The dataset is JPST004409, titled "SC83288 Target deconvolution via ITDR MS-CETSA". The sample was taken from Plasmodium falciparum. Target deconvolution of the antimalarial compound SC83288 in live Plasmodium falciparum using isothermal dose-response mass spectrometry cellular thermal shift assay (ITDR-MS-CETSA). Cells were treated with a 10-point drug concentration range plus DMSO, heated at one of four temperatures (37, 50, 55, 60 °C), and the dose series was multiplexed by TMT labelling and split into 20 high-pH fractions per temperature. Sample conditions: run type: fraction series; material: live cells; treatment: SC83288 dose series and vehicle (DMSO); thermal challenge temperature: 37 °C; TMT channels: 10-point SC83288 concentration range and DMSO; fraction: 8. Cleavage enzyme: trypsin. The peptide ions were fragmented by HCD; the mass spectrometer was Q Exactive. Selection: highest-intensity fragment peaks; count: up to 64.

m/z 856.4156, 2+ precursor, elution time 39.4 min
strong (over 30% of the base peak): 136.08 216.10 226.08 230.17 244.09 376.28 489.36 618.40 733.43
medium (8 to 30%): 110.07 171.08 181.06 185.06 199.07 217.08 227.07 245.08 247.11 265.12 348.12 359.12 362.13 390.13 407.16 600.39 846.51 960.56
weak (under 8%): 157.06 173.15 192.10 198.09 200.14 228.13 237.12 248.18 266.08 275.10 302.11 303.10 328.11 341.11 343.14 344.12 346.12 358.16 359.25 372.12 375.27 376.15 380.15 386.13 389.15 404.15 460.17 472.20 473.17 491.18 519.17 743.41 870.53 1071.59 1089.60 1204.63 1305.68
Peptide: NEYTDENIDEIK(+229.16), 99%
Chemical formula: C70[13C]4H115N16[15N]O29
Calculated monoisotopic mass: 1710.8151 Da
Mass error: +0.9 ppm
Share of listed intensity explained: 85%
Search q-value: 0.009
Species: Plasmodium falciparum
Observed mass: 1710.817 Da
Residues the ladder does not order: N1-E2
Interpreted peaks: 376.28 is y1, 136.08 is immonium Y, 244.09 is b2, 216.10 is a2, 733.43 is y4, 230.17 is intact tag, 618.40 is y3, 489.36 is y2, 226.08 is b2-H2O, 407.16 is b3, 199.07 is internal TD-H2O, 245.08 is internal DE, 846.51 is y5, 217.08 is internal TD, 600.39 is y3-H2O, 265.12 is internal YT, 362.13 is internal YTD-H2O, 960.56 is y6, 359.12 is internal DEN, 390.13 is b3-NH3, 247.11 is internal YT-H2O, 227.07 is b2-NH3, 237.12 is internal YT-CO, 491.18 is b4-NH3, 380.15 is internal YTD, 460.17 is internal TDEN, 200.14 is internal NI-CO, 1089.60 is y7, 346.12 is internal TDE, 341.11 is internal DEN-H2O, 389.15 is b3-H2O, 328.11 is internal TDE-H2O, 1204.63 is y8, 1305.68 is y9, 228.13 is internal NI, 472.20 is internal DENI, 359.25 is y1-NH3, 1071.59 is y7-H2O, 358.16 is internal IDE